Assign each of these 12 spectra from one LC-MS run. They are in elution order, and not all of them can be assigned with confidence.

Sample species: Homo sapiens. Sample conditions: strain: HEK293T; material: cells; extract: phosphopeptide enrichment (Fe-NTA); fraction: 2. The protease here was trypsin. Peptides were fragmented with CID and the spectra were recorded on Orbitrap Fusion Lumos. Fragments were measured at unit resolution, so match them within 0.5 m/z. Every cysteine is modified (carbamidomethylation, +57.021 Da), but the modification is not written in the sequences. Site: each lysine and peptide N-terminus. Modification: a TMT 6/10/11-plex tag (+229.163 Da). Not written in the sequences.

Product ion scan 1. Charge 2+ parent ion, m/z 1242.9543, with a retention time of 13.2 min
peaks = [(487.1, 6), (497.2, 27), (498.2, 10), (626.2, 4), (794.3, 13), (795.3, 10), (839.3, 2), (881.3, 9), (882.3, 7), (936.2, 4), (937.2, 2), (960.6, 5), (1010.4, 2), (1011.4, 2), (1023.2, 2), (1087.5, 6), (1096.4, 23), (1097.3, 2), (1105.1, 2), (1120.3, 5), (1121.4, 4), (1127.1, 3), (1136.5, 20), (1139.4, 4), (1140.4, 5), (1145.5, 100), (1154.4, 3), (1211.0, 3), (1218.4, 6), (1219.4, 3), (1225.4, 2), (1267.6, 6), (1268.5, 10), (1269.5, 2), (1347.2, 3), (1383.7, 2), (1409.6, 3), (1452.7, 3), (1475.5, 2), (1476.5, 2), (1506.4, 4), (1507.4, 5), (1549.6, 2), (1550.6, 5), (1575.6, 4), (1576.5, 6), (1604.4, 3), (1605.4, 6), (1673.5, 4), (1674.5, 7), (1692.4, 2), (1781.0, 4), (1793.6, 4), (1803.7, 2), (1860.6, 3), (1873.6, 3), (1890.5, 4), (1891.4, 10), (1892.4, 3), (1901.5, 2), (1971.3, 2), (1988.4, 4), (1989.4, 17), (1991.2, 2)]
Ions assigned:
  497.2 y5+
  794.3 y8+ +PAE
  881.3 y9+ +S
  1010.4 y10+ +E
  1139.4 y11+ +E
  1267.6 y13+ +GA
  1549.6 y15+ +S[+79.9663]D
  487.1 b3+ +AAD
  936.2 b6+ +S[+79.9663]S[+79.9663]D
  1218.4 b8+ +S[+79.9663]D
  1604.4 b12+
  1988.4 b16+
  1120.3 b8-H3PO4+
  1506.4 b12-H3PO4+
  1673.5 b13-H2O+
  1890.5 b16-H3PO4+
  498.2 y5+ iso1
  937.2 b6+ iso1
  1219.4 b8+ iso1
Putative peptide: AADS[+79.9663]S[+79.9663]DS[+79.9663]DGAEESPAEPGAPR
Probability correct: 95%
PTMs: phosphorylation on S4, phosphorylation on S5 and phosphorylation on S7 | Theoretical neutral mass: 2483.8971 Da | Cleavages seen: 8 of 20

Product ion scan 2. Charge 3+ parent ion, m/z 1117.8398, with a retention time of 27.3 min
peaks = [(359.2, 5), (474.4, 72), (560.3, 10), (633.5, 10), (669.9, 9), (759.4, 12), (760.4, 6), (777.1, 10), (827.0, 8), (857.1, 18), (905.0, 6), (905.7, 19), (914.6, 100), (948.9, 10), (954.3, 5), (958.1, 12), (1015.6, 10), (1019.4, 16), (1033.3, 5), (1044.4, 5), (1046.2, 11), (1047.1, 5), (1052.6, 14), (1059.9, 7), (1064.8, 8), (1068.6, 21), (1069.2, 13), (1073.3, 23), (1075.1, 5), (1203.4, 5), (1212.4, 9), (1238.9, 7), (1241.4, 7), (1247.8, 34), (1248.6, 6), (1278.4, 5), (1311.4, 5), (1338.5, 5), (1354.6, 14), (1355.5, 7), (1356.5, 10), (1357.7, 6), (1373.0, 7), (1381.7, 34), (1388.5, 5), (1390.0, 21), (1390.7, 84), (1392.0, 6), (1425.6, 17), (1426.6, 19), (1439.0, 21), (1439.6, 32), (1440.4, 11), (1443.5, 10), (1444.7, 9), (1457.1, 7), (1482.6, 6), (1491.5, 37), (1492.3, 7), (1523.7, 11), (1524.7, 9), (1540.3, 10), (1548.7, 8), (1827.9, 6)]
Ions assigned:
  1523.7 y14+
  1390.7 y26++
  1439.6 y27++ +P
  359.2 b1+ +E
  474.4 b2+ +D
  633.5 b9++
  857.1 b14++
  1827.9 b15+ +D
  914.6 b15++
  958.1 b16++ +S
  1212.4 b21++
  1247.8 b22++ +A
  1388.5 b25++ +PPS
  1457.1 b26++ +H
  1540.3 b27++ +S[+79.9663]
  759.4 y7-H3PO4+
  1241.4 y12-H3PO4+
  1338.5 y13-H3PO4+
  669.9 y13-H3PO4++
  1425.6 y14-H3PO4+
  948.9 b16-H2O++
  1046.2 b18-H2O++
  1491.5 b27-H3PO4++
  1381.7 y26-H2O++ or a11+
  1426.6 y14-H3PO4+ iso1
  1524.7 y14+ iso1
Putative peptide: EDPQARPLEGSSSEDSPPEGQAPPSHS[+79.9663]PR via the M+1 peak
Probability correct: 85%
Also possible: EDPQARPLEGSSSEDSPPEGQAPPS[+79.9663]HSPR via the M+1 peak, 10%; EDPQARPLEGSSSEDS[+79.9663]PPEGQAPPSHSPR via the M+1 peak, 5%
The fragments leave the site open.
PTMs: phosphorylation on S27 | Theoretical neutral mass: 3349.5051 Da | Cleavages seen: 12 of 28

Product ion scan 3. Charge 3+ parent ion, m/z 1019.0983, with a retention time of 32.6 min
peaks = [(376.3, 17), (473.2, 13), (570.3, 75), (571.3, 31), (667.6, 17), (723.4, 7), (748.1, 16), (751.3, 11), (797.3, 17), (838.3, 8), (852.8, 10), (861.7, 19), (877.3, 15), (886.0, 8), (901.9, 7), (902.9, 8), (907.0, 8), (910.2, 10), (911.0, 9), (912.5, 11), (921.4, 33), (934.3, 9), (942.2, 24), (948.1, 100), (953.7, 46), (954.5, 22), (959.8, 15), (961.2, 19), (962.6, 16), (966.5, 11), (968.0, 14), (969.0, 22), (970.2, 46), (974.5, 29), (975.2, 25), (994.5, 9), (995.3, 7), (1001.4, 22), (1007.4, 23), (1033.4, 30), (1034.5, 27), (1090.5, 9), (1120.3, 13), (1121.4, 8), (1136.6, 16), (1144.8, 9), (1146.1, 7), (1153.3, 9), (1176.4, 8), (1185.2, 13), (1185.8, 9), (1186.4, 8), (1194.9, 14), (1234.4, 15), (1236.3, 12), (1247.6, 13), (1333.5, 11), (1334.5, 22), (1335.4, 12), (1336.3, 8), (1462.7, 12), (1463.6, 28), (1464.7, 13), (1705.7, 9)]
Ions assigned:
  376.3 y1+ +K
  570.3 y3+ +PP
  751.3 y4+ +T[+79.9663]
  838.3 y5+ +S
  953.7 y6+ +D
  877.3 b6+
  934.3 b7+ +G
  1033.4 b8+ +V
  1333.5 b11+ +SNV
  667.6 b11++
  1462.7 b12+ +E
  1705.7 b14+ +DQ
  962.6 y15-H3PO4++
  473.2 y2+ or b2+
  748.1 y11-H3PO4++ or b5+
  861.7 y12++ or y13-H3PO4++
  968.0 y14++ or b16++
  1120.3 y7+ or b9+
  571.3 y3+ iso1
  954.5 y6+ iso1
Putative peptide: QDTSSEGVSNVEDQNDS[+79.9663]DST[+79.9663]PPK via the M+1 peak
Probability correct: 75%
Also possible: QDTSSEGVSNVEDQNDSDS[+79.9663]T[+79.9663]PPK via the M+1 peak, 15%; QDTSSEGVSNVEDQNDS[+79.9663]DS[+79.9663]TPPK via the M+1 peak, 5%
The fragments leave the site open.

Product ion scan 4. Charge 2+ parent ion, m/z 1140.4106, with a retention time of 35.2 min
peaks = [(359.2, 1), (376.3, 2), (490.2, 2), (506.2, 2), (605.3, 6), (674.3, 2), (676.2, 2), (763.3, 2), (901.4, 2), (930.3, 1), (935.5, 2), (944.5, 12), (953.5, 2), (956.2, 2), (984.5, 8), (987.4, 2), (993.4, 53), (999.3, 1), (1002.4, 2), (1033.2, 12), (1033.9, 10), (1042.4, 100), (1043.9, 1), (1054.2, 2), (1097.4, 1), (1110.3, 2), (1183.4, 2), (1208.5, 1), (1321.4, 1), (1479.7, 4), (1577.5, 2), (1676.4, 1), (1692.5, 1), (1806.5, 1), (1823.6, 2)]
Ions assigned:
  376.3 y1+ +K
  490.2 y2+ +N
  930.3 y6+
  506.2 b2+ +EF
  605.3 b3+ +V
  1183.4 b7+
  999.3 y7-H3PO4+
  1577.5 y11-H3PO4+
  1676.4 y12-H3PO4+
  1823.6 y13-H3PO4+
  674.3 b4-H3PO4+
  956.2 b6-H3PO4+
  1692.5 b12-H3PO4+
  1806.5 b13-H3PO4+
Putative peptide: EFVS[+79.9663]S[+79.9663]DES[+79.9663]S[+79.9663]SGENK
Probability correct: 70%
Also possible: EFVS[+79.9663]S[+79.9663]DES[+79.9663]SS[+79.9663]GENK, 15%
The fragments leave the site open.

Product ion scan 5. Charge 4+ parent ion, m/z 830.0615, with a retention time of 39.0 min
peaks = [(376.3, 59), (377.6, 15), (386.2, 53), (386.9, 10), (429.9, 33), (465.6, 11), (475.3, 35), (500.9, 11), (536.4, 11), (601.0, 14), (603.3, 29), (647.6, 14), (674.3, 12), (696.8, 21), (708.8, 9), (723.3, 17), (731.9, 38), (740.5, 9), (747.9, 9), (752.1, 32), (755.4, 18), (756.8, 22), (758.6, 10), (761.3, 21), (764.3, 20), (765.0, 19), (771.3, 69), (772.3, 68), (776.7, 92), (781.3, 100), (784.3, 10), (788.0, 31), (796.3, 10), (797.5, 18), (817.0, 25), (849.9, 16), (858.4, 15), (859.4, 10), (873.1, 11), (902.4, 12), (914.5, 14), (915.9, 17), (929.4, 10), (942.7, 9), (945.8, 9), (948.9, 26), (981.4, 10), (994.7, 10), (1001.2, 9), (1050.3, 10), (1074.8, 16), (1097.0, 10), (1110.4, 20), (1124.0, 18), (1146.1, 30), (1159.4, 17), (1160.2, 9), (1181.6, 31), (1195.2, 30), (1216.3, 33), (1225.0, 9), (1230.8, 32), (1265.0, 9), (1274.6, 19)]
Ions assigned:
  376.3 y1+ +K
  475.3 y2+ +V
  603.3 y3+ +Q
  674.3 y4+ +A
  771.3 y5+ +P
  386.2 y5++
  858.4 y6+ +S
  429.9 y6++
  929.4 y7+ +A
  500.9 y8++ +A
  536.4 y9++ +A
  601.0 y10++ +E
  708.8 y12++ +SE
  849.9 y14++ +S[+79.9663]D
  914.5 y15++ +E
  1124.0 b15++
  1159.4 b16++ +A
  1195.2 b17++ +A
  1230.8 b18++ +A
  902.4 b12-H3PO4++
  945.8 b13-H3PO4++
  1050.3 b14-H2O++
  1074.8 b15-H3PO4++
  1110.4 b16-H3PO4++
  1146.1 b17-H3PO4++
  1181.6 b18-H3PO4++
  1225.0 b19-H3PO4++
  1265.0 b19-H2O++
  994.7 b13++ or y17-H3PO4++
  859.4 y6+ iso1
Putative peptide: QEDS[+79.9663]ES[+79.9663]S[+79.9663]EEES[+79.9663]DSEEAAASPAQVK
Probability correct: 75%
Also possible: QEDS[+79.9663]ES[+79.9663]S[+79.9663]EEESDS[+79.9663]EEAAASPAQVK, 15%
The fragments leave the site open.

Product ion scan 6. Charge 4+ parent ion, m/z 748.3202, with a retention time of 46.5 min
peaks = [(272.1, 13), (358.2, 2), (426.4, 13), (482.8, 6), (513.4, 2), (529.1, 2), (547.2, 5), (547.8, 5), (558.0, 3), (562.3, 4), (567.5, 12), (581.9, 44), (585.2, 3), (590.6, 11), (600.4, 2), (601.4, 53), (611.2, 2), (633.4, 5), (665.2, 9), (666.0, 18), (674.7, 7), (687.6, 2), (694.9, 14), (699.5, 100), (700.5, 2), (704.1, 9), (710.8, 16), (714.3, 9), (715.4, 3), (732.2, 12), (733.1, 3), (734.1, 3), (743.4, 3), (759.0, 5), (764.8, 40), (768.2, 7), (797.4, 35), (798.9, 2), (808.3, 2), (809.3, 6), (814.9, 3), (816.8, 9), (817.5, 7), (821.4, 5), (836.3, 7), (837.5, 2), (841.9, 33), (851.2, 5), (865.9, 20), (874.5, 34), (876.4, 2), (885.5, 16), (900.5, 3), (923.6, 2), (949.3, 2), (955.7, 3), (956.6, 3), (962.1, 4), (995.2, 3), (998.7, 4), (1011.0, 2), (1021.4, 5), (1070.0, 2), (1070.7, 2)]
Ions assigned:
  272.1 y2+ +PR
  665.2 y5+ +PES[+79.9663]
  995.2 y7+ +YS[+79.9663]
  865.9 y13++
  797.4 y18+++
  358.2 b1+ +Q
  601.4 b3+ +QD
  714.3 b4+ +L
  426.4 b5++ +H
  821.4 b11++
  885.5 b12++ +Q
  562.3 y9-H3PO4++
  816.8 y13-H3PO4++
  900.5 y14-H3PO4++
  1021.4 y16-H3PO4++
  764.8 y18-H3PO4+++
  581.9 b8-H3PO4++
  694.9 b10-H3PO4++
  836.3 b12-H3PO4++
  874.5 b19-H3PO4+++
  590.6 b12+++ or b13-H3PO4+++
  666.0 b14+++ or y10-H2O++
  715.4 b4+ iso1
Putative peptide: QQDLHLES[+79.9663]PQRQPEYS[+79.9663]PES[+79.9663]PR
Probability correct: 95%
PTMs: phosphorylation on S8, phosphorylation on S16 and phosphorylation on S19 | Theoretical neutral mass: 2989.2613 Da | Cleavages seen: 10 of 20

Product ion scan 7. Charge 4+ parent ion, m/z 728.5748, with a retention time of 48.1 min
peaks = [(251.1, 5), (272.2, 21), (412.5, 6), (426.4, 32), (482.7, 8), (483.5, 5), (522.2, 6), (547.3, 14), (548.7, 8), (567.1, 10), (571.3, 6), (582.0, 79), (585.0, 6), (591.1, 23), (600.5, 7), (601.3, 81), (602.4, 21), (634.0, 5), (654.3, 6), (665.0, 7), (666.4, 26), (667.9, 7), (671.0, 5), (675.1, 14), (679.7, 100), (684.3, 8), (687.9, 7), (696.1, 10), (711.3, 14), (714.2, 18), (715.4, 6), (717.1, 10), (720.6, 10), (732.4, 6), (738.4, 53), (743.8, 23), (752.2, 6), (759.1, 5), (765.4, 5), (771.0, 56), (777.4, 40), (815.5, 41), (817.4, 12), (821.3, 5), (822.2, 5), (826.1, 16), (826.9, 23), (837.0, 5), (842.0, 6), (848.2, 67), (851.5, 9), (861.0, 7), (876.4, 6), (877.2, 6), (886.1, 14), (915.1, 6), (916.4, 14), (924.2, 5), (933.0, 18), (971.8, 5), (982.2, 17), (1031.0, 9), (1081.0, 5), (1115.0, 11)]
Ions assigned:
  272.2 y2+ +PR
  752.2 y6+
  571.3 y9++ +PEY
  1031.0 y16++
  771.0 y18+++ +LH
  601.3 b3+ +QQD
  714.2 b4+ +L
  851.5 b5+ +H
  426.4 b5++
  482.7 b6++ +L
  547.3 b7++ +E
  679.7 b9++ +S[+79.9663]P
  743.8 b10++ +Q[+0.9840]
  886.1 b12++ +RQ
  666.4 b14+++ +PE
  567.1 y5-H3PO4+
  654.3 y6-H3PO4+
  522.2 y9-H3PO4++
  861.0 y14-H3PO4++
  982.2 y16-H3PO4++
  582.0 b8-H3PO4++
  837.0 b12-H3PO4++
  1115.0 b16-H2O++
  848.2 b19-H3PO4+++
  591.1 b12+++ or b13-H3PO4+++
  777.4 y13-H3PO4++ or y12++
  817.4 y7-H3PO4+ or y13-H2O++
  602.4 b3+ iso1
  715.4 b4+ iso1
Putative peptide: QQDLHLES[+79.9663]PQ[+0.9840]RQPEYSPES[+79.9663]PR
Probability correct: 55%
Also possible: QQDLHLES[+79.9663]PQRQ[+0.9840]PEYSPES[+79.9663]PR, 35%

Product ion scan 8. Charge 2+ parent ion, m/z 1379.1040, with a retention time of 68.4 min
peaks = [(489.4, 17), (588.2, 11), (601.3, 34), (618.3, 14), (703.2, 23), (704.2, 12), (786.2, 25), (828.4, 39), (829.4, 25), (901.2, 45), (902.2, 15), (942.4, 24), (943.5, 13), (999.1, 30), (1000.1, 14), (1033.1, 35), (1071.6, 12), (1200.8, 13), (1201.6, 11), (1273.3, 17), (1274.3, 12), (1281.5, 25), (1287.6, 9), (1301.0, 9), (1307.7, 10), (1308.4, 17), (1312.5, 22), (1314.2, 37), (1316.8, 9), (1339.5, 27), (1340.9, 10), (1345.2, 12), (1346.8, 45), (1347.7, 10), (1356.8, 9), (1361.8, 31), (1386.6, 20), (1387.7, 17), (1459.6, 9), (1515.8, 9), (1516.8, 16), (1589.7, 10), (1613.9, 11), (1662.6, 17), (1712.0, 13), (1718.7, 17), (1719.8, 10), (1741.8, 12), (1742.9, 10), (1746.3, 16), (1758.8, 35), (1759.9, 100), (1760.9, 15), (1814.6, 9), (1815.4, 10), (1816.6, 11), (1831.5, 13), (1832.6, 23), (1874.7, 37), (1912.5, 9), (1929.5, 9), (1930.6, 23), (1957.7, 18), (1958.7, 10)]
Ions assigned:
  618.3 y3+ +EIK
  828.4 y5+ +PL
  942.4 y6+ +N
  1071.6 y7+ +E
  1386.6 y10+ +GEE
  1515.8 y11+ +E
  1758.8 y13+ +NE
  588.2 b4+
  703.2 b5+ +D
  999.1 b7+ +T[+79.9663]D
  1929.5 b15+
  601.3 y3-NH3+
  1312.5 y9-NH3+
  786.2 b6-H3PO4+
  901.2 b7-H3PO4+
  1273.3 b10-H3PO4+
  1912.5 b15-NH3+
  704.2 b5+ iso1
  829.4 y5+ iso1
  902.2 b7-H3PO4+ iso1
  943.5 y6+ iso1
  1000.1 b7+ iso1
  1274.3 b10-H3PO4+ iso1
  1387.7 y10+ iso1
Putative peptide: N[+0.9840]GGEDT[+79.9663]DNEEGEEENPLEIK
Probability correct: 90%
PTMs: deamidation on N1 and phosphorylation on T6 | Theoretical neutral mass: 2756.1955 Da | Cleavages seen: 9 of 19

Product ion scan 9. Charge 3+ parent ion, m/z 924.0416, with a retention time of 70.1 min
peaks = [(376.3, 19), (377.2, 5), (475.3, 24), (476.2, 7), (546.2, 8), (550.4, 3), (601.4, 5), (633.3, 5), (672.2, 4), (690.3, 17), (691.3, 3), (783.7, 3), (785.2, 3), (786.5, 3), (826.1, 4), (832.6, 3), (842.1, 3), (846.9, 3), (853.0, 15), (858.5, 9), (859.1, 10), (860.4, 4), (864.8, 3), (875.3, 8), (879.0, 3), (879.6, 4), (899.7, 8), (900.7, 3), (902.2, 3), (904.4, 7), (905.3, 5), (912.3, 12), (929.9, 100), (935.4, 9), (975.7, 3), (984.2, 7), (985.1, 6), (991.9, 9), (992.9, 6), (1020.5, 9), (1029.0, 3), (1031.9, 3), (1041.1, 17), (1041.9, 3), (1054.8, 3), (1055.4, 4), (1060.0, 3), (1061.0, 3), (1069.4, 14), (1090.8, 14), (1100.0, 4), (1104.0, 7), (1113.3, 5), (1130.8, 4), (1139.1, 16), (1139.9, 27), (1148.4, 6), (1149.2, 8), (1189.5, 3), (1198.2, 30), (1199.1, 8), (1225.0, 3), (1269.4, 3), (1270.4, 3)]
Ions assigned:
  376.3 y1+ +K
  475.3 y2+ +V
  546.2 y3+ +A
  633.3 y4+ +S
  690.3 y5+ +G
  859.1 b5+
  1269.4 b9+
  984.2 b15++
  1069.4 b17++ +LG
  935.4 b15-H3PO4++
  991.9 b16-H3PO4++
  1020.5 b17-H3PO4++
  1149.2 b20-H3PO4++
  1041.1 b16++ or y18-NH3++
  1198.2 b20++ or b8+
  377.2 y1+ iso1
  476.2 y2+ iso1
  691.3 y5+ iso1
Putative peptide: YLS[+79.9663]ADS[+79.9663]GDADDS[+79.9663]DADLGSAVK
Probability correct: 55%
Also possible: Y[+79.9663]LSADS[+79.9663]GDADDS[+79.9663]DADLGSAVK, 15%; Y[+79.9663]LS[+79.9663]ADSGDADDS[+79.9663]DADLGSAVK, 5%
The fragments leave the site open.

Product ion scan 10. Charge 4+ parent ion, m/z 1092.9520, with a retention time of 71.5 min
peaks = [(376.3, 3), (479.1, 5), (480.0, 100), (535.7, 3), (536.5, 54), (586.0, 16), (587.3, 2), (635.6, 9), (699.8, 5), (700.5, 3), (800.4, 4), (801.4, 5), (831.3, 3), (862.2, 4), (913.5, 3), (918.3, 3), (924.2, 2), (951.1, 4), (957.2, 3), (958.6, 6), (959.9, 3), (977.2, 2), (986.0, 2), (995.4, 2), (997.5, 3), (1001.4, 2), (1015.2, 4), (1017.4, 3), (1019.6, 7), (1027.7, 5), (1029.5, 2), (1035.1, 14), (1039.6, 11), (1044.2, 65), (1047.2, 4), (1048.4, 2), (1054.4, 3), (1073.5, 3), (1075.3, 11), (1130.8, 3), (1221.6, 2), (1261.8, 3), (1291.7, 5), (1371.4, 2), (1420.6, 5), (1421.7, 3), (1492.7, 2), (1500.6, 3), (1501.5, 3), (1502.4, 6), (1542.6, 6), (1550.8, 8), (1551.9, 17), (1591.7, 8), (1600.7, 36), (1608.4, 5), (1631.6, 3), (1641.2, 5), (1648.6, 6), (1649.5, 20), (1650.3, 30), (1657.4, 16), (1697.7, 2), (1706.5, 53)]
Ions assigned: no ion series assigned
Putative peptide: none found

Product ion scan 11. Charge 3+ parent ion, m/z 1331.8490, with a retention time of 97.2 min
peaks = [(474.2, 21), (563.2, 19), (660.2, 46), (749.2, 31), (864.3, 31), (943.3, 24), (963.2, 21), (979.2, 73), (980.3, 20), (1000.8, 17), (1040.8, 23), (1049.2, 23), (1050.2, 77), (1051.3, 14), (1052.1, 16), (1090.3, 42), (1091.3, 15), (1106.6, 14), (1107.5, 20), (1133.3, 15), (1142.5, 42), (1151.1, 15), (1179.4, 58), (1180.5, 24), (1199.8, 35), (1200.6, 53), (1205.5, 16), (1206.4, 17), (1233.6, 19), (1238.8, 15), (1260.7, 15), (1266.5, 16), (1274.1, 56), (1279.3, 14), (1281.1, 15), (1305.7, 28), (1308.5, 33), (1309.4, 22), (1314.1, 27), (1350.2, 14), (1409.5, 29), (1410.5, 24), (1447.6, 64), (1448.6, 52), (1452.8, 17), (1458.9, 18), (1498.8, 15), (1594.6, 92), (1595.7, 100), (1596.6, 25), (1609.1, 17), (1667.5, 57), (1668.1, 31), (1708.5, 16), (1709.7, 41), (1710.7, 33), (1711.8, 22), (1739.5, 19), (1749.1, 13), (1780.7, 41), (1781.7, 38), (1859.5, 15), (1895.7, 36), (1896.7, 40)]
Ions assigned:
  563.2 y5+
  749.2 y7+ +GE
  864.3 y8+ +D
  979.2 y9+ +D
  1050.2 y10+ +A
  1179.4 y11+ +E
  1308.5 y12+ +E
  1409.5 y13+ +T
  1739.5 y15+ +S[+79.9663]Y
  963.2 y17++ +GE
  1049.2 y19++ +GD
  1106.6 y20++ +D
  1142.5 y21++ +A
  1199.8 y22++ +D
  1667.5 y30++
  474.2 b2+ +EN[+0.9840]
  660.2 b4+ +GE
  943.3 b7+ +PDA
  1090.3 b8+ +F
  1205.5 b9+ +D
  1447.6 b11+ +EL
  1594.6 b12+ +F
  1709.7 b13+ +D
  1780.7 b14+ +A
  1895.7 b15+ +D
  1859.5 b32++
  1133.3 y21-H2O++
  1151.1 y22-H3PO4++
  1281.1 y24-H3PO4++
  1458.9 b25-H3PO4++
  980.3 y9+ iso1
  1051.3 y10+ iso1
  1091.3 b8+ iso1
  1180.5 y11+ iso1
  1309.4 y12+ iso1
  1410.5 y13+ iso1
  1448.6 b11+ iso1
  1595.7 b12+ iso1
  1710.7 b13+ iso1
  1781.7 b14+ iso1
  1896.7 b15+ iso1
Putative peptide: EN[+0.9840]GEPDAFDELFDADGDGES[+79.9663]YTEEADDGETGETR via the M+1 peak
Probability correct: 90%
PTMs: deamidation on N2 and phosphorylation on S20 | Theoretical neutral mass: 3991.5279 Da | Cleavages seen: 21 of 33

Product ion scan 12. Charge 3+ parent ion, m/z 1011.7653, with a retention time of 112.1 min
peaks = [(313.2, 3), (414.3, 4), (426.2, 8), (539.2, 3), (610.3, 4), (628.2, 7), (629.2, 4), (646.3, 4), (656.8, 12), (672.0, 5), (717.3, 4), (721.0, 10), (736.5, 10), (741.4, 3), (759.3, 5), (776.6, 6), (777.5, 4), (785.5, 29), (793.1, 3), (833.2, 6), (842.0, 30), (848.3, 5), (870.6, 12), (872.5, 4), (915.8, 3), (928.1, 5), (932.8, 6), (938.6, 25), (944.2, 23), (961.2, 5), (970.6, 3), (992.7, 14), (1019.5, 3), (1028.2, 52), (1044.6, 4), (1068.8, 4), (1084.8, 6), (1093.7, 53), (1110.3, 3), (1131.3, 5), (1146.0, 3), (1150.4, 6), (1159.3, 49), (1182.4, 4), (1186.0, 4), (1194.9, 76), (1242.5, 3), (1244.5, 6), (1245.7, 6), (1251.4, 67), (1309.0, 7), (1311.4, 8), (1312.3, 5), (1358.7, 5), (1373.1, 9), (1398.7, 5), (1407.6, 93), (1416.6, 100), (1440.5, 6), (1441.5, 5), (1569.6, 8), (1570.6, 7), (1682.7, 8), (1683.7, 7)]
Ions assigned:
  646.3 y6+
  717.3 y7+ +A
  848.3 y8+ +M
  414.3 b2+ +AL
  1182.4 b9+
  1311.4 b10+ +E
  1440.5 b11+ +E
  721.0 b11++
  1569.6 b12+ +E
  785.5 b12++
  1682.7 b13+ +L
  842.0 b13++
  870.6 b14++ +G
  928.1 b15++ +D
  992.7 b16++ +E
  1028.2 b17++ +A
  1093.7 b18++ +M
  1159.3 b19++ +M
  1194.9 b20++ +A
  1251.4 b21++ +L
  628.2 y6-H2O+
  970.6 b8-H3PO4+
  736.5 b12-H3PO4++
  793.1 b13-H3PO4++
  1044.6 b18-H3PO4++
  1312.3 b10+ iso1
  1441.5 b11+ iso1
  1570.6 b12+ iso1
  1683.7 b13+ iso1
Putative peptide: ALGGEDS[+79.9663]ENEEELGDEAMMALDQSLA
Probability correct: 90%
PTMs: phosphorylation on S7 | Theoretical neutral mass: 3032.2718 Da | Cleavages seen: 14 of 25 | Cleavage: one end was not made by the enzyme